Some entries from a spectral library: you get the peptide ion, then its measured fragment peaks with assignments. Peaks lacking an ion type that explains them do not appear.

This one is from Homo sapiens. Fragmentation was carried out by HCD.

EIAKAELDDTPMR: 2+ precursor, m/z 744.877
mz=158.094 int=32 label=y1-17
mz=175.120 int=284 label=y1
mz=200.141 int=385 label=internal-AK
mz=201.089 int=38 label=internal-AE
mz=215.140 int=303 label=a2
mz=225.125 int=52 label=b2-18
mz=243.135 int=65 label=b2
mz=386.189 int=45 label=y3-17
mz=403.214 int=174 label=y3
mz=495.296 int=101 label=b5-18
mz=504.264 int=751 label=y4
mz=619.291 int=376 label=y5
mz=623.814 int=66 label=y11^2+
mz=735.869 int=175 label=precursor-18^2+
mz=847.402 int=350 label=y7
mz=976.449 int=466 label=y8
mz=1047.485 int=1000 label=y9
mz=1175.579 int=68 label=y10
mz=1246.627 int=91 label=y11
Conf.: 99%

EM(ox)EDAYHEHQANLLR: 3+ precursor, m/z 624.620
mz=110.072 int=506 label=immonium H
mz=136.077 int=254 label=immonium Y
mz=175.120 int=569 label=y1
mz=213.088 int=117 label=b2-64
mz=245.078 int=85 label=internal-ED
mz=249.101 int=220 label=internal-HE-18
mz=259.077 int=578 label=b2-18
mz=267.110 int=302 label=internal-HE
mz=277.088 int=94 label=b2
mz=288.205 int=127 label=y2
mz=301.132 int=166 label=internal-YH
mz=372.167 int=103 label=internal-AYH
mz=401.290 int=129 label=y3
mz=426.249 int=164 label=y7^2+
mz=430.174 int=108 label=internal-YHE
mz=498.306 int=103 label=y4-17
mz=501.212 int=90 label=internal-AYHE
mz=503.143 int=166 label=b4-18
mz=515.333 int=325 label=y4
mz=550.786 int=91 label=y9-17^2+
mz=559.301 int=475 label=y9^2+
mz=586.371 int=812 label=y5
mz=640.835 int=237 label=y10^2+
mz=676.351 int=319 label=y11^2+
mz=697.406 int=221 label=y6-17
mz=714.429 int=894 label=y6
mz=733.865 int=222 label=y12^2+
mz=789.383 int=212 label=y13-18^2+
mz=798.389 int=183 label=y13^2+
mz=851.489 int=1000 label=y7
mz=980.532 int=625 label=y8
mz=1117.591 int=118 label=y9
Conf.: 99%

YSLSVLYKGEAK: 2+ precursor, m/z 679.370
mz=129.103 int=214 label=y1-18
mz=130.087 int=78 label=y1-17
mz=136.076 int=662 label=immonium Y
mz=147.114 int=162 label=y1
mz=187.109 int=46 label=internal-SV
mz=201.124 int=164 label=y2-17
mz=218.151 int=406 label=y2
mz=223.109 int=427 label=a2
mz=233.093 int=240 label=b2-18
mz=251.104 int=519 label=b2
mz=270.146 int=97 label=internal-SLS-18
mz=282.183 int=76 label=internal-LSV-18
mz=288.157 int=69 label=internal-SLS
mz=292.168 int=106 label=internal-YK
mz=300.193 int=118 label=internal-LSV
mz=346.177 int=339 label=b3-18
mz=364.188 int=51 label=b3
mz=386.208 int=66 label=y4-18
mz=404.216 int=386 label=y4
mz=404.734 int=52 label=y7^2+
mz=433.210 int=238 label=b4-18
mz=451.221 int=112 label=b4
mz=454.267 int=88 label=y8^2+
mz=497.784 int=200 label=y9^2+
mz=532.316 int=340 label=y5
mz=550.285 int=49 label=b5
mz=554.327 int=322 label=y10^2+
mz=597.842 int=242 label=y11^2+
mz=645.357 int=61 label=b6-18
mz=663.369 int=68 label=b6
mz=670.369 int=88 label=precursor-18^2+
mz=670.872 int=114 label=precursor-18^2+ iso1
mz=677.359 int=48 label=y6-18
mz=695.376 int=691 label=y6
mz=808.459 int=1000 label=y7
mz=907.528 int=496 label=y8
mz=994.562 int=879 label=y9
mz=1107.646 int=317 label=y10
mz=1140.598 int=104 label=b10
mz=1194.681 int=187 label=y11
Conf.: 90%

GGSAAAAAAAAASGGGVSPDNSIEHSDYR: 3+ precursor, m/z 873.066
mz=175.120 int=87 label=y1
mz=214.119 int=280 label=internal-AAA
mz=255.110 int=196 label=b4-18
mz=285.156 int=205 label=internal-AAAA
mz=326.147 int=329 label=b5-18
mz=338.183 int=1000 label=y2
mz=344.156 int=409 label=b5
mz=397.184 int=535 label=b6-18
mz=415.195 int=381 label=b6
mz=458.236 int=102 label=a7
mz=468.221 int=409 label=b7-18
mz=486.234 int=397 label=b7
mz=539.258 int=355 label=b8-18
mz=540.247 int=261 label=y4
mz=557.270 int=539 label=b8
mz=610.299 int=212 label=b9-18
mz=628.305 int=385 label=b9
mz=666.794 int=103 label=y11^2+
mz=677.308 int=412 label=y5
mz=681.335 int=99 label=b10-18
mz=699.340 int=245 label=b10
mz=710.317 int=332 label=y12^2+
mz=770.385 int=101 label=b11
mz=788.370 int=95 label=y14^2+
mz=806.346 int=290 label=y6
mz=845.382 int=316 label=y16^2+
mz=888.892 int=484 label=y17^2+
mz=924.419 int=453 label=y18^2+
mz=959.930 int=477 label=y19^2+
mz=986.453 int=99 label=y20-18^2+
mz=995.452 int=708 label=y20^2+
mz=1030.969 int=463 label=y21^2+
mz=1031.468 int=724 label=y21^2+ iso1
mz=1066.496 int=580 label=y22^2+
mz=1101.997 int=453 label=y23^2+
mz=1120.501 int=317 label=y9
mz=1137.539 int=420 label=y24^2+
mz=1173.045 int=92 label=y25^2+
mz=1332.577 int=717 label=y11
mz=1419.626 int=653 label=y12
mz=1575.682 int=102 label=y14
mz=1776.782 int=103 label=y17
Conf.: 99%